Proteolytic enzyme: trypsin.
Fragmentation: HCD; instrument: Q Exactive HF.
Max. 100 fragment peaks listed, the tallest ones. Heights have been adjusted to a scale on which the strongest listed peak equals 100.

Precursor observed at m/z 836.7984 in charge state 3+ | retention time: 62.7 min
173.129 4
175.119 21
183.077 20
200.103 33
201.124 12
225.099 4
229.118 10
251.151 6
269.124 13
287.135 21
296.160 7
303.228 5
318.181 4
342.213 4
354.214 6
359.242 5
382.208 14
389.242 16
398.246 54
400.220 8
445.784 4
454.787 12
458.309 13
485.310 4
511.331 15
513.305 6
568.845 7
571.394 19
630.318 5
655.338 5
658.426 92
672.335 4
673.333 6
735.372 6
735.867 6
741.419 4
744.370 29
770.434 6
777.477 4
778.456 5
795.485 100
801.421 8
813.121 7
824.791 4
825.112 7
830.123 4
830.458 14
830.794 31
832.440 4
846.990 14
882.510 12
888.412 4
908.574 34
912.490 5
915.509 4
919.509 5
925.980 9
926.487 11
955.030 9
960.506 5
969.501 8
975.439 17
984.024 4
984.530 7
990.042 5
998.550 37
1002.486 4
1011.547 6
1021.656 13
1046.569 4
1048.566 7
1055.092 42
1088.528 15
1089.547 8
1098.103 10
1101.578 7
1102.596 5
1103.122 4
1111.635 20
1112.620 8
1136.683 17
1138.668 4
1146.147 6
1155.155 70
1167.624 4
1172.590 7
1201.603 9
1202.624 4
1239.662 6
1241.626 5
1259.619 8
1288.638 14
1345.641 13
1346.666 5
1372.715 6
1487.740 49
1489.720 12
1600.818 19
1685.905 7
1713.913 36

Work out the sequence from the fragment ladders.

Precursor neutral mass is 2507.373 Da (m/z 836.7984, charge state 3+).

y ions in order from the C-terminus, measured from water plus a proton (19.018):
y1 175.119: +156.101 = R
y? 359.242: +184.123 = a gap consistent with A + L/I
y? 458.309: +99.067 = V
y? 571.394: +113.085 = L/I
y? 658.426: +87.032 = S
y? 795.485: +137.059 = H
y? 908.574: +113.089 = L/I
y? 1021.656: +113.082 = L/I
y? 1136.683: +115.027 = D
From the last y ion to the intact peptide (MH+): 1371.70 = a gap (residues unknown)

We read the b series from the N-terminus, starting from a proton (1.007):
b2 200.103: +199.096 = a gap consistent with A + Q
b3 287.135: +87.032 = S
b4 400.220: +113.085 = L/I
b5 513.305: +113.085 = L/I
b? 1172.590: +659.285 = a gap (residues unknown)
b? 1259.619: +87.029 = S
b? 1372.715: +113.096 = L/I
b? 1487.740: +115.025 = D
b? 1600.818: +113.078 = L/I
b? 1713.913: +113.095 = L/I

Putting the steps together: [199.096]SLL[659.285]SLDLLHSLV[184.123]R. This is not a full sequence. L stands for leucine or isoleucine, which have the same mass.

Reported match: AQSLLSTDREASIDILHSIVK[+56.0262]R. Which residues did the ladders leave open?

- AQ: calculated 199.096, observed 199.096
- STDREA: calculated 659.287, observed 659.285
- K[+56.0262]: calculated 184.121, observed 184.123
Whole peptide: calculated 2507.371 Da, measured 2507.373.

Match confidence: fairly confident
Annotated peaks: 173.129 is int(SL-28); 175.119 is y1; 183.077 is b2-17; 200.103 is b2; 201.124 is int(SL); 225.099 is int(HS); 229.118 is int(ID); 251.151 is int(LH); 269.124 is b3-18; 287.135 is b3; 342.213 is y2-17; 359.242 is y2; 382.208 is b4-18; 389.242 is y6-18^2; 398.246 is y6^2; 400.220 is b4; 445.784 is y7-18^2; 454.787 is y7^2; 458.309 is y3; 485.310 is a5; 511.331 is y8^2; 513.305 is b5; 568.845 is y9^2; 571.394 is y4; 630.318 is b12^2; 658.426 is y5; 735.372 is b14-18^2; 735.867 is b14-17^2; 741.419 is y19^3; 744.370 is b14^2; 770.434 is y20^3; 777.477 is y6-18; 778.456 is y6-17; 795.485 is y6; 813.121 is y21^3; 830.794 is precursor-18^3; 846.990 is y14^2; 908.574 is y7; 925.980 is b17^2; 926.487 is b17^2 M+1; 955.030 is y16^2; 960.506 is b18-18^2; 969.501 is b18^2; 990.042 is y17-17^2; 998.550 is y17^2; 1021.656 is y8; 1046.569 is y18-17^2; 1055.092 is y18^2; 1103.122 is y19-17^2; 1111.635 is y19^2; 1136.683 is y9; 1146.147 is y20-18^2; 1155.155 is y20^2; 1167.624 is b21^2; 1172.590 is b11; 1241.626 is b12-18; 1259.619 is b12; 1372.715 is b13; 1487.740 is b14; 1600.818 is b15; 1685.905 is a16; 1713.913 is b16